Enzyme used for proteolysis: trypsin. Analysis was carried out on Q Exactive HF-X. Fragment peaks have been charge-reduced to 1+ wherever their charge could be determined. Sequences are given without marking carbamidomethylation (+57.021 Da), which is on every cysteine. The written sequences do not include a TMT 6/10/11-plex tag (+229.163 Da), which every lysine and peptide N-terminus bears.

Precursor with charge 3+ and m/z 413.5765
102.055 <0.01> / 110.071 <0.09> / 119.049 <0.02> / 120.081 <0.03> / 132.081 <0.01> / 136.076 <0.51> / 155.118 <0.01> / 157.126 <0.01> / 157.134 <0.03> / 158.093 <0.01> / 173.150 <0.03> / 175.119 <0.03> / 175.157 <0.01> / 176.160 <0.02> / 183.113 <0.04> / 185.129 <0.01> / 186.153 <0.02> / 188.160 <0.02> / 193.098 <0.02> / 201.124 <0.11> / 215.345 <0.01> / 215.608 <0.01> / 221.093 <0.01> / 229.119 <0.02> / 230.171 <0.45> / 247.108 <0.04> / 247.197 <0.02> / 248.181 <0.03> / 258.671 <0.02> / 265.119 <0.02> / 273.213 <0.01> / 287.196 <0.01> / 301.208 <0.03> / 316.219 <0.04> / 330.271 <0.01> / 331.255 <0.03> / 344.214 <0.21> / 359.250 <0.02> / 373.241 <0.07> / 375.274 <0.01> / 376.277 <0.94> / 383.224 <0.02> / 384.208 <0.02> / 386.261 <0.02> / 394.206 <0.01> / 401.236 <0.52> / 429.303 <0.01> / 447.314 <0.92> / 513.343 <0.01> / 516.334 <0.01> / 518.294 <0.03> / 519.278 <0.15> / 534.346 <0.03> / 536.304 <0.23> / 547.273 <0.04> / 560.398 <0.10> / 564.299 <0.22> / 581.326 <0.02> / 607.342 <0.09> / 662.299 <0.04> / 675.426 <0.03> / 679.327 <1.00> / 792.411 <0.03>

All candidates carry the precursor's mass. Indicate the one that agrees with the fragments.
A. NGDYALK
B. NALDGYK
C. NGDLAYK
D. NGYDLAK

Answer: D, NGYDLAK.

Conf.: 0.99
Explained peaks:
136.076  imm Y
157.134  int. LA-CO
185.129  int. LA
193.098  int. GY-CO
201.124  int. DL-CO
221.093  int. GY
229.119  int. DL
230.171  intact tag
316.219  a1
344.214  b1
359.250  y1-NH3
373.241  a2
376.277  y1
383.224  b2-H2O
384.208  b2-NH3
401.236  b2
429.303  y2-H2O
447.314  y2
536.304  a3
547.273  b3-NH3
560.398  y3
564.299  b3
662.299  b4-NH3
675.426  y4
679.327  b4
792.411  b5